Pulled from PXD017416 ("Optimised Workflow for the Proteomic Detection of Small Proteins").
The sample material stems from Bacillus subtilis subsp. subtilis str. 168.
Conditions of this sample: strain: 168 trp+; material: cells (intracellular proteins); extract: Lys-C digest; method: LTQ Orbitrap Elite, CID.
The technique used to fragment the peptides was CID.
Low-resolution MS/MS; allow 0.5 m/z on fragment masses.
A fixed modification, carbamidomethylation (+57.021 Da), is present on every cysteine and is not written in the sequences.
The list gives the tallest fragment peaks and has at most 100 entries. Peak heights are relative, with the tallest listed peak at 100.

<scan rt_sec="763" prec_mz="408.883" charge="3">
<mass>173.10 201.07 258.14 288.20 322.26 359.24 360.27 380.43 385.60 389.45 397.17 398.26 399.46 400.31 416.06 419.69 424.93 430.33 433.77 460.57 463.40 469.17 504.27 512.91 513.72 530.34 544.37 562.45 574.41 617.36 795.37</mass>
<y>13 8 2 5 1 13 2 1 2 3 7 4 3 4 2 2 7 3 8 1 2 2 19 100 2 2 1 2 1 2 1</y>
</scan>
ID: TVVHEDNAAIR (confidence 0.99)
Formula: C51H85N17O18
Backbone bonds with an ion: 6 of 10
From protein: Large ribosomal subunit protein uL30 (rpmD, P19947)
Protein's organism: Bacillus subtilis
Precursor neutral mass: 1223.627 Da
Termini: one end was not made by the enzyme
Explained peaks:
* 173.10 = a2
* 201.07 = b2
* 288.20 = y2
* 359.24 = y3
* 360.27 = y3+i
* 424.93 = b8-18^2
* 430.33 = y4
* 433.77 = b8^2
* 469.17 = b9^2
* 512.91 = y9^2
* 544.37 = y5
* 562.45 = y10^2
* 795.37 = b7